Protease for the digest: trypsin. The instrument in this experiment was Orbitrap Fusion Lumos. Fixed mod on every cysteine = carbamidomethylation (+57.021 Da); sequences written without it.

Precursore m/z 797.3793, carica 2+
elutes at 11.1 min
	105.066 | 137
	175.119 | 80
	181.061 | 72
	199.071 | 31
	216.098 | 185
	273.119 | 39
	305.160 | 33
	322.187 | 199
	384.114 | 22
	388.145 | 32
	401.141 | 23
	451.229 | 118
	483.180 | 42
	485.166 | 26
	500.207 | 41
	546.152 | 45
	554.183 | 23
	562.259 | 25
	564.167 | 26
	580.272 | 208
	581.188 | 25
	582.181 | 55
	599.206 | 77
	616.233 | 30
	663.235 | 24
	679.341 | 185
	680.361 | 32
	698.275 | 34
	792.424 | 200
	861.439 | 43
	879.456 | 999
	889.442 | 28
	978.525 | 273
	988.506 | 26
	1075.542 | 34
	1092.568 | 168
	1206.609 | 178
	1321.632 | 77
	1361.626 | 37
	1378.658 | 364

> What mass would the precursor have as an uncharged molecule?
1592.744 Da, found by subtracting 1.00728 from the m/z and multiplying the difference by 2.

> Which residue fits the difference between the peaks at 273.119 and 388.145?
The gap amounts to 115.026; the matching residue is aspartate (D) at residue mass 115.027.

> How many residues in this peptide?
The peptide has 14 residues.

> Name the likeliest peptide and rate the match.
1. SQGDNNVSLVEEFR (0.99)

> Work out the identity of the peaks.
y1 175.119, b2-NH3 199.071, b2 216.098, b3 273.119, y2-NH3 305.160, y2 322.187, b4 388.145, int. GDNN 401.141, y3 451.229, b5-NH3 485.166, y4-H2O 562.259, y4 580.272, b6-NH3 599.206, b6 616.233, y5 679.341, b7-NH3 698.275, y6 792.424, y7-H2O 861.439, y7 879.456, y8 978.525, y9-NH3 1075.542, y9 1092.568, y10 1206.609, y11 1321.632, y12-NH3 1361.626, y12 1378.658

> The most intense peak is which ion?
That's y7 at m/z 879.456, in other words the last 7 residues (SLVEEFR), charge 1+.

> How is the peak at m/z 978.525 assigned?
For m/z 978.525, the assignment is y8: the last 8 residues (VSLVEEFR), charge 1+.